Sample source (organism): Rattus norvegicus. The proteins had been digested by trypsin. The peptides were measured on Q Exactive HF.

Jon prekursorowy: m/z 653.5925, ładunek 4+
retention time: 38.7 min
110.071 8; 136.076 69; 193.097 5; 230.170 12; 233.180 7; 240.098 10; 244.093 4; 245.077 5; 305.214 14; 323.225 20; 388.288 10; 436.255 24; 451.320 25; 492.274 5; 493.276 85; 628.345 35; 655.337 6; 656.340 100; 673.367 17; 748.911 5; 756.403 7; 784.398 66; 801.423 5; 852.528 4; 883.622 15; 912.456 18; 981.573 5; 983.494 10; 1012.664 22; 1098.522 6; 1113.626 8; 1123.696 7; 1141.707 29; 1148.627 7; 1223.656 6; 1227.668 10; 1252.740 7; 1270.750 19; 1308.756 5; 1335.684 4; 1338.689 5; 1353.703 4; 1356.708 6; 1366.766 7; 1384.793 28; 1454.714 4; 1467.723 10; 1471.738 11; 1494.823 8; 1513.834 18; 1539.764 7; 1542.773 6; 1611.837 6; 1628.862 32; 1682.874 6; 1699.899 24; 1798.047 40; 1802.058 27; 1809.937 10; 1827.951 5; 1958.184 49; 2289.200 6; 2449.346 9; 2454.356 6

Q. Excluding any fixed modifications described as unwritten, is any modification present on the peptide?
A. Yes, modified as follows: a TMTpro tag on the N-terminus, a TMTpro tag on K13 and a TMTpro tag on K14.

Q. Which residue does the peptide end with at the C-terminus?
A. Lysine (K)

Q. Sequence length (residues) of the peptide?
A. Residues: 14.

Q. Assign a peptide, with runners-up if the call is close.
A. [TMTpro]-MGYQQADENEEEK[TMTpro]K[TMTpro]
Estimated probability: 99%

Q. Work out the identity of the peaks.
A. 136.076 is Imm-Y, 244.093 is internal EN, 245.077 is internal DE, 305.214 is whole tag, 436.255 is b1, 451.320 is y1, 493.276 is b2, 628.345 is a3, 656.340 is b3, 748.911 is y7-NH3++, 756.403 is a4, 784.398 is b4, 883.622 is y2, 912.456 is b5, 983.494 is b6, 1012.664 is y3, 1098.522 is b7, 1123.696 is y4-H2O, 1141.707 is y4, 1252.740 is y5-H2O, 1270.750 is y5, 1384.793 is y6, 1513.834 is y7, 1611.837 is y8-NH3, 1628.862 is y8, 1682.874 is y9-NH3, 1699.899 is y9, 1809.937 is y10-H2O, 1827.951 is y10